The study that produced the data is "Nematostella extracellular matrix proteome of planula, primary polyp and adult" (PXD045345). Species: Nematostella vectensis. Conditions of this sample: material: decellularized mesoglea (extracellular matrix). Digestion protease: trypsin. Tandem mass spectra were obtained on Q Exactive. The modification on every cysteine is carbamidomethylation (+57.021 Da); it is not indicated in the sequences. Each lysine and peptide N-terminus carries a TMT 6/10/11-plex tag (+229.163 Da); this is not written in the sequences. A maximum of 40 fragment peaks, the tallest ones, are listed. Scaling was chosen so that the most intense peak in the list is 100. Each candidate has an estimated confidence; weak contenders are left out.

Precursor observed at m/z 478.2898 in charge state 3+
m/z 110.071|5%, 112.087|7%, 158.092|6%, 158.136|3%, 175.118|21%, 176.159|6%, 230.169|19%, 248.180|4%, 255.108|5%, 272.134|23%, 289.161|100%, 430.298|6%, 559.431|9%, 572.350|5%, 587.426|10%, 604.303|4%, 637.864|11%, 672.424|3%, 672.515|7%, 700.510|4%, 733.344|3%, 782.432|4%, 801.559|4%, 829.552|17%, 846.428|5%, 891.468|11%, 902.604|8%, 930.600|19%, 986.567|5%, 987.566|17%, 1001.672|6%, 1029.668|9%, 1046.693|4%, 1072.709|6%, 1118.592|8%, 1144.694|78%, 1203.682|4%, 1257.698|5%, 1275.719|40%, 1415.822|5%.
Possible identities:
1. KIETVDNR: 85%
2. KLELSDNR: 15%
Modified residues: only the fixed ones; Intensity explained: 69%; Backbone bonds with an ion: 7 of 7; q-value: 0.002; Source protein: Mab21-like 3 (NEMVEDRAFT_v1g246073, A7SLQ5); Position in protein: 120-127
Peak assignments (first sequence):
- 175.118: y(1) +R
- 289.161: y(2) +N
- 604.303: y(5) +TVD
- 733.344: y(6) +E
- 846.428: y(7) +I
- 587.426: b(1) +K
- 700.510: b(2) +I
- 829.552: b(3) +E
- 930.600: b(4) +T
- 1029.668: b(5) +V
- 1144.694: b(6) +D
- 158.092: y(1)-17
- 272.134: y(2)-17
- 559.431: a(1)
- 672.515: a(2)
- 801.559: a(3)
- 902.604: a(4)
- 1001.672: a(5)
- 112.087: R-17 immonium
- 230.169: cleaved tag